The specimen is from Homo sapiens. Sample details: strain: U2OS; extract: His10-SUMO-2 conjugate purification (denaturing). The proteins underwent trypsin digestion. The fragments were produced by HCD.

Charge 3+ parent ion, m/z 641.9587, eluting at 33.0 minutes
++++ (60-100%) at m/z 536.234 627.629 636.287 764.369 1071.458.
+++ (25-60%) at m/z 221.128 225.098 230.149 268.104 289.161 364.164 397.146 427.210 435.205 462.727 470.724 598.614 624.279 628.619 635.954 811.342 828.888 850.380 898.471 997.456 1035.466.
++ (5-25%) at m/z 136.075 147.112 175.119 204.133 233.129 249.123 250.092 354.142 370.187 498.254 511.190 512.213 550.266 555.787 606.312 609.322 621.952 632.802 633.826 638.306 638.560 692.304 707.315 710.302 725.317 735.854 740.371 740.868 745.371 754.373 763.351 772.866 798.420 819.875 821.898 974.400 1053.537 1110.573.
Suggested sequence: (carb)-SHEGGITKPYTC(cam)SVC(cam)GK
Est. probability: 99%
Modifications: carbamylation on the N-terminus, carbamidomethylation on C12 and carbamidomethylation on C15
Chemical formula: C79H126N24O28S2
Calculated monoisotopic mass: 1922.8615 Da
Intensity explained: 52%
Bonds covered: 15 of 16
From protein: Vascular endothelial zinc finger 1 (VEZF1, Q14119)
Residues: 223-239
Explained peaks:
* 136.075 = Imm-Y
* 147.112 = y1
* 204.133 = y2
* 230.149 = int(TK)
* 250.092 = b2-H2O
* 268.104 = b2
* 364.164 = y3
* 397.146 = b3
* 427.210 = b8^2
* 511.190 = b5
* 536.234 = y9^2
* 550.266 = y5
* 598.614 = y16^3
* 624.279 = b6
* 635.954 = p-H2O^3
* 636.287 = p-NH3^3
* 707.315 = b7-H2O
* 710.302 = y6
* 725.317 = b7
* 735.854 = y13^2
* 764.369 = y14^2
* 811.342 = y7
* 819.875 = y15-H2O^2
* 828.888 = y15^2
* 974.400 = y8
* 1071.458 = y9